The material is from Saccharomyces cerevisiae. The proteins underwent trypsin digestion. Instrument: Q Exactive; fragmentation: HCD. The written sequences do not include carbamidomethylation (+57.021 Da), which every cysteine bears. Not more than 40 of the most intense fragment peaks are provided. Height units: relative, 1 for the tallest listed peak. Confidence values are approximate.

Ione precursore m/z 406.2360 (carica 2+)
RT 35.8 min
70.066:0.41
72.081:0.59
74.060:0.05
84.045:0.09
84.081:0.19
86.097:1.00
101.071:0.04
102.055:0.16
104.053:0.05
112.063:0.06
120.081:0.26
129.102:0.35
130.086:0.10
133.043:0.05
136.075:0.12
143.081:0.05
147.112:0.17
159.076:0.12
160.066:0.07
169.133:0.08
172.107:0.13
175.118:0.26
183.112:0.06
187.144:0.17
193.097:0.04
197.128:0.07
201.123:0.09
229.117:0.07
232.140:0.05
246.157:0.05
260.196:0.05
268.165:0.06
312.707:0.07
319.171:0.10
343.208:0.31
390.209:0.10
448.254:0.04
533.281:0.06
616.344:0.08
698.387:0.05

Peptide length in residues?
Peptide length = 7 residues.

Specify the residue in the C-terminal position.
It is lysine (K).

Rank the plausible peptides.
{"IDLSHVK": 0.90}

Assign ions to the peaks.
Imm-L/I: 86.097
Imm-V: 72.081
y1-H2O: 129.102
Imm-K-NH3: 84.081
y1: 147.112
y1-NH3: 130.086
a2: 201.123
b2: 229.117
y6: 698.387

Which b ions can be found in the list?
b2.

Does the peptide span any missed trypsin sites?
Missed cleavages: none.

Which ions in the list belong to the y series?
y1 and y6.